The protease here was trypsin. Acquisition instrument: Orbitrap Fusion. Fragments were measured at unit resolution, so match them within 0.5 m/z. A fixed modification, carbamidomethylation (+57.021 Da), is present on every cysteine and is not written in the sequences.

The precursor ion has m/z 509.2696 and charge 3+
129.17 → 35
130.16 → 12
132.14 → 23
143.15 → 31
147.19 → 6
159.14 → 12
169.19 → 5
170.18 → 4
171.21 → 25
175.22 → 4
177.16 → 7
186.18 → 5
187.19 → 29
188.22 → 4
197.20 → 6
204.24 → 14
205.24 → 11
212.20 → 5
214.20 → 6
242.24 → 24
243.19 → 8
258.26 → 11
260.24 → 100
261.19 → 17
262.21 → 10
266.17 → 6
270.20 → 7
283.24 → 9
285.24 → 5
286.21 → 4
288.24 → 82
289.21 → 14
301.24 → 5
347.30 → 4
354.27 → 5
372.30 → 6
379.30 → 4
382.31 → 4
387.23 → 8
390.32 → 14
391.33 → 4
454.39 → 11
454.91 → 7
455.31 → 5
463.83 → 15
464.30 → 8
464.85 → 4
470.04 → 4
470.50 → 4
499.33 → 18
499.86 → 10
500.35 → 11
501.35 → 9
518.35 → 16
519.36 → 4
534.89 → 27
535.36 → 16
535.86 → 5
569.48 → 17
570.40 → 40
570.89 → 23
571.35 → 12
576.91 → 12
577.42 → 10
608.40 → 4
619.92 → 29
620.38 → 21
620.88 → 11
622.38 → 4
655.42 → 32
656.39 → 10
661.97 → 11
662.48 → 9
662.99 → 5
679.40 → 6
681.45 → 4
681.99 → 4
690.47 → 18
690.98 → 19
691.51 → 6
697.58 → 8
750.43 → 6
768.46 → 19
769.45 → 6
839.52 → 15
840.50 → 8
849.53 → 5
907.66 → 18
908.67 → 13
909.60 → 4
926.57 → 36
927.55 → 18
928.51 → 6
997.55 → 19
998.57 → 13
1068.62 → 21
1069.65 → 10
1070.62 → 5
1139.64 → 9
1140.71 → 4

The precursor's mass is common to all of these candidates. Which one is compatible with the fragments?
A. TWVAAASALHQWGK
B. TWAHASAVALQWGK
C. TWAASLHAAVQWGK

A
Tally of matched b and y ions: 20 for A, 8 for B and 10 for C.

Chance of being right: 99%
Peak assignments: 147.19 y(1)+ +K, 204.24 y(2)+ +G, 390.32 y(3)+ +W, 518.35 y(4)+ +Q, 655.42 y(5)+ +H, 768.46 y(6)+ +L, 839.52 y(7)+ +A, 926.57 y(8)+ +S, 463.83 y(8)++, 997.55 y(9)+ +A, 499.33 y(9)++, 1068.62 y(10)+ +A, 534.89 y(10)++, 1139.64 y(11)+ +A, 570.40 y(11)++, 619.92 y(12)++ +V, 288.24 b(2)+ +TW, 387.23 b(3)+ +V, 661.97 b(12)++, 690.47 b(13)++ +G, 129.17 y(1)-H2O+, 186.18 y(2)-H2O+, 187.19 y(2)-NH3+, 372.30 y(3)-H2O+, 750.43 y(6)-H2O+, 270.20 b(2)-H2O+, 681.45 b(13)-H2O++, 260.24 a(2)+, 159.14 immonium W, 391.33 y(3)+ M+1, 519.36 y(4)+ M+1, 656.39 y(5)+ M+1, 769.45 y(6)+ M+1, 840.50 y(7)+ M+1, 927.55 y(8)+ M+1, 998.57 y(9)+ M+1, 1069.65 y(10)+ M+1, 1140.71 y(11)+ M+1